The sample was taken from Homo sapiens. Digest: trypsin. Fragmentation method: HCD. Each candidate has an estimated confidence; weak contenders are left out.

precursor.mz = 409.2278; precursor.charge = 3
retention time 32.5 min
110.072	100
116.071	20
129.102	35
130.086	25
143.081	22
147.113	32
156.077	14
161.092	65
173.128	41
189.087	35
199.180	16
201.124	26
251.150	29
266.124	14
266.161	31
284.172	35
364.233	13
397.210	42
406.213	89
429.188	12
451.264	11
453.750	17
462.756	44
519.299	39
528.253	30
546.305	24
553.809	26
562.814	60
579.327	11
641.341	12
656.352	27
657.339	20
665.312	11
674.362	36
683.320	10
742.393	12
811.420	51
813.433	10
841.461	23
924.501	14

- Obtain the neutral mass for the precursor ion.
  1224.662 Da = 3 × (m/z − 1.00728).

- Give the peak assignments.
  147.11 y1 +K | 284.17 y2 +H | 546.31 y4 +YV | 674.36 y5 +Q | 811.42 y6 +H | 406.21 y6 2+ | 924.50 y7 +L | 462.76 y7 2+ | 519.30 y8 2+ +L | 562.81 y9 2+ +S | 189.09 b2 +TS | 129.10 y1-H2O | 130.09 y1-NH3 | 266.16 y2-H2O | 657.34 y5-NH3 | 553.81 y9-H2O 2+ | 161.09 a2 | 173.13 internal SL-CO | 201.12 internal SL | 251.15 internal LH | 266.12 internal HQ | 364.23 internal LLH | 429.19 internal HQY | 451.26 internal SLLH | 528.25 internal HQYV | 110.07 immonium H

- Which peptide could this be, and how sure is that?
  TSLLHQYVHK
Conf.: 0.99

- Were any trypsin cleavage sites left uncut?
  Missed sites: 0.

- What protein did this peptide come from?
  Ras-related protein Rab-7b (RAB7B, Q96AH8), residues 22 to 31.

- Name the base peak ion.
  What appears at m/z 110.072 is immonium H, namely the immonium ion of histidine.